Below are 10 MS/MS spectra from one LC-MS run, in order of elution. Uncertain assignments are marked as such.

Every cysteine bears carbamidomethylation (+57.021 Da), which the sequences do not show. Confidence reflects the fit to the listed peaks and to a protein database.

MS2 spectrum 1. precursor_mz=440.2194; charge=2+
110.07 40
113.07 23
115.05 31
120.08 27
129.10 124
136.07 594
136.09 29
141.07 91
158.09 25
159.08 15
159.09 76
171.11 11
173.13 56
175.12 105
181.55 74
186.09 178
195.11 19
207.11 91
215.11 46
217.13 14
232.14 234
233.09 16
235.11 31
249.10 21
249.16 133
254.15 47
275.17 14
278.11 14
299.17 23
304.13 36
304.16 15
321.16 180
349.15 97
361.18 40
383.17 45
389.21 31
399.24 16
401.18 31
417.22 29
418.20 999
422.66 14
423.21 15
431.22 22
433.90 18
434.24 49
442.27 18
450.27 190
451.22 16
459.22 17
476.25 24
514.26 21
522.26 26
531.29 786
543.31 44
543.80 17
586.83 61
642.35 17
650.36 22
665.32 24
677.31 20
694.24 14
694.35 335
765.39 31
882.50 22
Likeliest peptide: GGAYIGEGR [0.99]
Mods: none
Protein match: Lysyl oxidase homolog 2 (LOXL2, Q9Y4K0)
Protein's organism: Homo sapiens
Peak assignments: [(115.05, "b2"), (136.07, "imm. Y"), (158.09, "a3"), (171.11, "int(IG)"), (175.12, "y1"), (186.09, "b3"), (207.11, "int(AY-CO)"), (215.11, "y2-NH3"), (232.14, "y2"), (235.11, "int(AY)"), (321.16, "a4"), (349.15, "b4"), (361.18, "y3"), (401.18, "y4-NH3"), (418.20, "y4"), (431.22, "parent-H2O²⁺"), (514.26, "y5-NH3"), (531.29, "y5"), (694.35, "y6"), (765.39, "y7")]

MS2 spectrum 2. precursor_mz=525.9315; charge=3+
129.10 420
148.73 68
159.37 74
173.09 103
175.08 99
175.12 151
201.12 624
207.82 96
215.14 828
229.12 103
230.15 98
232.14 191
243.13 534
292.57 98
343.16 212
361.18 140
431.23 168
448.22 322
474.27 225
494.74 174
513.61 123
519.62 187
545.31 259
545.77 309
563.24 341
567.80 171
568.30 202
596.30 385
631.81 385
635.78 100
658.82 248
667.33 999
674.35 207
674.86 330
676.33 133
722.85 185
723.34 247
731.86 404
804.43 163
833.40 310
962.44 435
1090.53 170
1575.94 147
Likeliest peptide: LEAATKECQALEGR [0.99]
Mods: only the fixed ones
Protein match: NF-kappa-B essential modulator (IKBKG, Q9Y6K9)
Protein's organism: Homo sapiens
Peak assignments: [(173.09, "int(AT)"), (175.12, "y1"), (215.14, "a2"), (230.15, "int(TK)"), (232.14, "y2"), (243.13, "b2"), (361.18, "y3"), (474.27, "y4"), (545.31, "y5"), (545.77, "y9²⁺"), (596.30, "y10²⁺"), (631.81, "y11²⁺"), (658.82, "y12-NH3²⁺"), (667.33, "y12²⁺"), (722.85, "y13-H2O²⁺"), (723.34, "y13-NH3²⁺"), (731.86, "y13²⁺"), (833.40, "y7"), (962.44, "y8"), (1090.53, "y9")]

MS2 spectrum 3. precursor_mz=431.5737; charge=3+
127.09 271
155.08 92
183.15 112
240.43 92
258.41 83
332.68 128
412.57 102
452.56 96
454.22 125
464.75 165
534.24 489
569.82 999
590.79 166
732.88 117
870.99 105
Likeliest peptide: GPPLPRDLQGSR [0.60]
Peak assignments: [(127.09, "a2"), (155.08, "b2"), (464.75, "y8²⁺"), (569.82, "y10²⁺")]

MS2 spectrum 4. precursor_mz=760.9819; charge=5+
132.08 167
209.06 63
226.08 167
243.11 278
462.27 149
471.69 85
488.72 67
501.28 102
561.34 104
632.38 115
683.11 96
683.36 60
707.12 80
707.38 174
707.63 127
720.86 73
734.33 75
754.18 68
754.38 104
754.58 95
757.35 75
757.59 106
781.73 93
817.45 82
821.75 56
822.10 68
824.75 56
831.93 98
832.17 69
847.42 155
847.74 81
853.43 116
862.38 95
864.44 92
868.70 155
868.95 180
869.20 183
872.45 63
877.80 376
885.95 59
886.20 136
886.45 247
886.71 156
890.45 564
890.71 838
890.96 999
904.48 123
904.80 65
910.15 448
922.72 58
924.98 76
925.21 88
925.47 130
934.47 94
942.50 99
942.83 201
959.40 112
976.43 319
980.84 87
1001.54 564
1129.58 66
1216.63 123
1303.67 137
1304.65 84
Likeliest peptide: NQSFGRGDNPPPAPQRVDSIQVHSSQPSGQAVTVSR [0.99]
Mods: none
Protein match: Semaphorin-6A (SEMA6A, Q9H2E6)
Protein's organism: Homo sapiens
Peak assignments: [(226.08, "b2-NH3"), (243.11, "b2"), (462.27, "y4"), (488.72, "b9²⁺"), (501.28, "y10²⁺"), (561.34, "y5"), (632.38, "y6"), (720.86, "y14²⁺"), (757.59, "parent-NH3⁵⁺"), (817.45, "y8"), (821.75, "y23³⁺"), (862.38, "b8"), (877.80, "y25³⁺"), (890.96, "y17²⁺"), (904.48, "y9"), (910.15, "y26³⁺"), (925.47, "y18-H2O²⁺"), (934.47, "y18²⁺"), (942.50, "y27³⁺"), (942.83, "y27³⁺ 13C"), (959.40, "b9-NH3"), (976.43, "b9"), (1001.54, "y10"), (1129.58, "y11"), (1216.63, "y12"), (1303.67, "y13")]

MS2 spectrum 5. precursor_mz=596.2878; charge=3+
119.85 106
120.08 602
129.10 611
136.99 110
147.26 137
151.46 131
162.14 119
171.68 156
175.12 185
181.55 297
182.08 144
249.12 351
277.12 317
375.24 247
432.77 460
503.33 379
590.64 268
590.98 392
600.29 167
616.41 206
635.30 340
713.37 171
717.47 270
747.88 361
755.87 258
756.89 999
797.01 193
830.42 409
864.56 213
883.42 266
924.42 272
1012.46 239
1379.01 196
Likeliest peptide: FEELQKETFTTEER [0.90]
Mods: none
Protein match: 2-oxoadipate dehydrogenase complex component E1 (DHTKD1, Q96HY7)
Protein's organism: Homo sapiens
Peak assignments: [(120.08, "imm. F"), (175.12, "y1"), (249.12, "a2"), (277.12, "b2"), (635.30, "y5"), (755.87, "y12²⁺"), (883.42, "y7"), (1012.46, "y8")]

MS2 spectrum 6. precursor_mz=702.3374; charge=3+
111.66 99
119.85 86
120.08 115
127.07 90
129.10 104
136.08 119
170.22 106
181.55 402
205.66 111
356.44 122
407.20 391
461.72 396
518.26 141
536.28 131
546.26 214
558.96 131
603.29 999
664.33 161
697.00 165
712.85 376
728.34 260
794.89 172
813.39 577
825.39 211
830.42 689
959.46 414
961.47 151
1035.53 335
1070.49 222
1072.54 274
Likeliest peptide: QEFIYPEKQEPYSAGYR [0.90]
Mods: none
Protein match: Arf-GAP with dual PH domain-containing protein 1 (ADAP1, O75689)
Protein's organism: Homo sapiens
Peak assignments: [(120.08, "imm. F"), (136.08, "imm. Y"), (407.20, "y7²⁺"), (518.26, "b4"), (712.85, "y12²⁺"), (813.39, "y7"), (1035.53, "b8"), (1070.49, "y9")]

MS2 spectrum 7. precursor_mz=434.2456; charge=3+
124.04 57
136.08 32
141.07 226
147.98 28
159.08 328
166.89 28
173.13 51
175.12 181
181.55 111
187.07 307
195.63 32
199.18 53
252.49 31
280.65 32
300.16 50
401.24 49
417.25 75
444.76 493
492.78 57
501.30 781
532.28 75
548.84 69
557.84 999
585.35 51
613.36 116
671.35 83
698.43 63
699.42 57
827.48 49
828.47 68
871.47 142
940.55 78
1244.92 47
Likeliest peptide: GELLSLRDIER [0.99]
Mods: none
Protein match: Protein SDA1 homolog (SDAD1, Q9NVU7)
Protein's organism: Homo sapiens
Peak assignments: [(159.08, "a2"), (175.12, "y1"), (187.07, "b2"), (300.16, "b3"), (401.24, "y6²⁺"), (417.25, "y3"), (444.76, "y7²⁺"), (492.78, "y8-NH3²⁺"), (501.30, "y8²⁺"), (532.28, "y4"), (548.84, "y9-H2O²⁺"), (557.84, "y9²⁺"), (613.36, "b6"), (671.35, "y5-NH3"), (871.47, "y7-NH3")]

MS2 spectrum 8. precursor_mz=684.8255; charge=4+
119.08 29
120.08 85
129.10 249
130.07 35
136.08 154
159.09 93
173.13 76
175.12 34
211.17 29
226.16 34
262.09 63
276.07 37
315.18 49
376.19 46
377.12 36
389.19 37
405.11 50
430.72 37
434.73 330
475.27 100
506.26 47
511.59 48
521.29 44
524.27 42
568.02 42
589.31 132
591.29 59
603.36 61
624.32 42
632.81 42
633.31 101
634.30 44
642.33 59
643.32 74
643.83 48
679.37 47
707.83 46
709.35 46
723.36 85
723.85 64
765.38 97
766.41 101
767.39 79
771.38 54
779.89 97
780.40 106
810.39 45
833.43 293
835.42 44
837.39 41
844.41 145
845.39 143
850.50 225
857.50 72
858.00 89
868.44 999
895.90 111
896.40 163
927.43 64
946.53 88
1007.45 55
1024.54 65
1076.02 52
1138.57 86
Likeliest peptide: SIKEMPFITCDEFNGVPSYMKSR [0.99]
Mods: only the fixed ones
Protein match: SKA complex subunit 1 (SKA1, Q96BD8)
Protein's organism: Homo sapiens
Peak assignments: [(120.08, "imm. F"), (136.08, "imm. Y"), (173.13, "a2"), (175.12, "y1"), (262.09, "int(TC)"), (276.07, "int(CD)"), (377.12, "int(TCD)"), (405.11, "int(CDE)"), (434.73, "y7²⁺"), (521.29, "y4"), (589.31, "b5"), (643.32, "y11²⁺"), (707.83, "y12²⁺"), (765.38, "y13²⁺"), (771.38, "y6"), (833.43, "b7"), (845.39, "y14²⁺"), (868.44, "y7"), (895.90, "y15²⁺"), (896.40, "y15²⁺ 13C"), (1024.54, "y9"), (1138.57, "y10")]

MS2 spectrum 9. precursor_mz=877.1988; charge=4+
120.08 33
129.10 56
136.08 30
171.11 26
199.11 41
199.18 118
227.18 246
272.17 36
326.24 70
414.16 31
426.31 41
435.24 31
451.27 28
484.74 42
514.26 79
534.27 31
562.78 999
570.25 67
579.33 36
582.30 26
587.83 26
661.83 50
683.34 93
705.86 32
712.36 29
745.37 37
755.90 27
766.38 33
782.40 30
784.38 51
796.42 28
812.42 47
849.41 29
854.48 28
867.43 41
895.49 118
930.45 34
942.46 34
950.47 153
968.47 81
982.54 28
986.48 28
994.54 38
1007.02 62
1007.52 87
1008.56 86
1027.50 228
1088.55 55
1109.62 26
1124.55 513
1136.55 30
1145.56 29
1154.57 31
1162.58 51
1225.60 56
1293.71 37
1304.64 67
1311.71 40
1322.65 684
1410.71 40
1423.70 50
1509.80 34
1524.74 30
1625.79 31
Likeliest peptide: ALKLPSTGEGTQFYLFENVDNAQQFKQLYR [0.90]
Mods: none
Protein match: Heme oxygenase 2 (HMOX2, P30519)
Protein's organism: Homo sapiens
Peak assignments: [(120.08, "imm. F"), (136.08, "imm. Y"), (426.31, "b4"), (451.27, "y3"), (579.33, "y4"), (705.86, "y11²⁺"), (812.42, "y13²⁺"), (854.48, "y6"), (950.47, "y15²⁺"), (982.54, "y7"), (1007.02, "y16²⁺"), (1007.52, "y16²⁺ 13C"), (1027.50, "y26³⁺"), (1088.55, "y17²⁺"), (1154.57, "b21-NH3²⁺"), (1410.71, "y11")]
Further peaks fit a co-eluting peptide: LIVPNSNGVITTTPTPPGQYFYPR/3 at m/z 878.13, with b2 227.18, y2 272.17, b3 326.24, y3 435.24, y4 582.30, y5 745.37, y7 930.45, y9 1124.55, y10 1225.60, y11 1322.65, y12 1423.70, y13 1524.74, y14 1625.79

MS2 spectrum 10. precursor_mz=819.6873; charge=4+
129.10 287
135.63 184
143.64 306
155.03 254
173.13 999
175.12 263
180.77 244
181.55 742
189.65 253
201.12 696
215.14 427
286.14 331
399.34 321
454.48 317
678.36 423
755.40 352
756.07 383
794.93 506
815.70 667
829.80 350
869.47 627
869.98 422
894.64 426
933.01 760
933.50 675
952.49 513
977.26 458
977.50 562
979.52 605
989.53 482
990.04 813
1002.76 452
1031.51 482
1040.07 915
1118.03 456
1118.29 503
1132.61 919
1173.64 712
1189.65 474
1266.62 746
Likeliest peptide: TPAAETLSQLGQTLQSLKTRLENLEQYSR [0.60]
Peak assignments: [(755.40, "y19³⁺"), (933.01, "y15²⁺"), (989.53, "y16²⁺"), (990.04, "y16²⁺ 13C"), (1040.07, "y17²⁺"), (1132.61, "y19²⁺")]

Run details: Sample organism: Homo sapiens. The sample: strain: HAP1; material: cells; genotype: ADO knockout, transfected with JUNB-FLAG plasmid; health: chronic myelogenous leukemia derived cell line; treatment: non-targeting control siRNA; dose: 25 nM siRNA; medium: IMDM; extract: JUNB-FLAG immunoprecipitation (Flag-Trap), Arg-C digest. Setup: Orbitrap Eclipse, HCD.